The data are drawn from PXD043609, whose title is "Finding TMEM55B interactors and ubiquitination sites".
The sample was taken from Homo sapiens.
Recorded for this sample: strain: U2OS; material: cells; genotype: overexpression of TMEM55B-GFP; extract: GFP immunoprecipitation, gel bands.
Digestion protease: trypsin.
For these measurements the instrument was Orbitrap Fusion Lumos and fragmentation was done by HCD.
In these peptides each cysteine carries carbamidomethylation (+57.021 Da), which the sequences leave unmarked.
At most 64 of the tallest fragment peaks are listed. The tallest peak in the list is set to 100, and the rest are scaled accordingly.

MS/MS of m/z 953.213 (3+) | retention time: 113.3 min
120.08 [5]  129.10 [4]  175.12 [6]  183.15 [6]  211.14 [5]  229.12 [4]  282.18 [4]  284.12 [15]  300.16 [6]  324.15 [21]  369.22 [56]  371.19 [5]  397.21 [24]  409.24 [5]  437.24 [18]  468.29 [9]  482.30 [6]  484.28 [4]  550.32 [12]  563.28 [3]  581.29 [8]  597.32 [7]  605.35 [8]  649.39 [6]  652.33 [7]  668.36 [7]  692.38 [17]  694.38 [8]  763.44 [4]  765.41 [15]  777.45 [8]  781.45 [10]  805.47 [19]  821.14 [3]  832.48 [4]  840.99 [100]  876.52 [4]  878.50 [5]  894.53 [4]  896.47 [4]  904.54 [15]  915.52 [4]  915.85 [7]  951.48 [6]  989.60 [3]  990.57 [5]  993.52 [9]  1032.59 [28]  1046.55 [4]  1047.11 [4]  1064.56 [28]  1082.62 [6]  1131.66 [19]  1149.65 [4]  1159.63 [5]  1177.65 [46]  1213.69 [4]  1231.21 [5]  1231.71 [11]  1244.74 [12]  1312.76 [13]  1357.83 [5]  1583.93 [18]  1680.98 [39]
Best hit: LPADPSLALDALPPELLVQVLSHVPPR
P(correct): 0.98
Close rivals: none
PTMs: none | Calculated mass: 2856.6113 Da | Matched intensity: 88% | Bonds covered: 23 of 26 | Neutral mass: 2856.617 Da
Peak labels: y1+ 175.12, a2+ 183.15, b2+ 211.14, internal LD 229.12, b3+ 282.18, internal PAD 284.12, internal ALD 300.16, internal PPE 324.15, y3+ 369.22, internal ALDA 371.19, b4+ 397.21, internal LPPE 437.24, y4+ 468.29, internal PSLAL 482.30, internal PPELL 550.32, b6-H2O+ 563.28, b6+ 581.29, internal PSLALD 597.32, y5+ 605.35, internal PPELLV 649.39, y6+ 692.38, b7+ 694.38, b8+ 765.41, y7+ 805.47, y15-NH3++ 832.48, y15++ 840.99, b9+ 878.50, y8+ 904.54, y26+++ 915.52, y26+++ isotope 915.85, y18++ 990.57, b10+ 993.52, y9+ 1032.59, b11-H2O+ 1046.55, y19++ 1047.11, b11+ 1064.56, y20++ 1082.62, y10+ 1131.66, a12+ 1149.65, b12-H2O+ 1159.63, b12+ 1177.65, y23++ 1231.21, y23++ isotope 1231.71, y11+ 1244.74, y12+ 1357.83, y14+ 1583.93, y15+ 1680.98